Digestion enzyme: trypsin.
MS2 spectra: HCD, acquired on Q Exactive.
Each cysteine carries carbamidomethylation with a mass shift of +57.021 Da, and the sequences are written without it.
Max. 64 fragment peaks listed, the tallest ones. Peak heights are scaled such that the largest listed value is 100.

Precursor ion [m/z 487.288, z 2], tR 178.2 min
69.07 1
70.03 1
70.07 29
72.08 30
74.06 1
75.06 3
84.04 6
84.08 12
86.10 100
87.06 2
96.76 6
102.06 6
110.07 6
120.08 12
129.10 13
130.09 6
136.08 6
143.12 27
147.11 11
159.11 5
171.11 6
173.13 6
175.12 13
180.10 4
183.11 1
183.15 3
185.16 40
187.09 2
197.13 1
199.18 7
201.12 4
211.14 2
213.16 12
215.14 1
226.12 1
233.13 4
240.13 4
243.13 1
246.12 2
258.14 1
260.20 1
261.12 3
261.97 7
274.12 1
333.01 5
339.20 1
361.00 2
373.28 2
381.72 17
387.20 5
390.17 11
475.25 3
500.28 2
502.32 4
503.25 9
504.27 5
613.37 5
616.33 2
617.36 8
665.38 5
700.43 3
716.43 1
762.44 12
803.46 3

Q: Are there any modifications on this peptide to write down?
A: No, there is none to report.

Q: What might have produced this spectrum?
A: {"GISVLSLER": "99%"}

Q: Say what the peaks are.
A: 86.10 = immonium L/I; 72.08 = immonium V; 143.12 = a2; 175.12 = y1; 617.36 = y5; 171.11 = b2; 102.06 = immonium E; 84.04 = immonium E-H2O; 504.27 = y4; 240.13 = b3-H2O; 803.46 = y7; 339.20 = b4-H2O; 258.14 = b3; 716.43 = y6
Probable second peptide in the scan: IVPYEIIK (2+, m/z 487.80): 147.11 = y1; 213.16 = b2; 260.20 = y2; 373.28 = y3; 502.32 = y4; 665.38 = y5; 762.44 = y6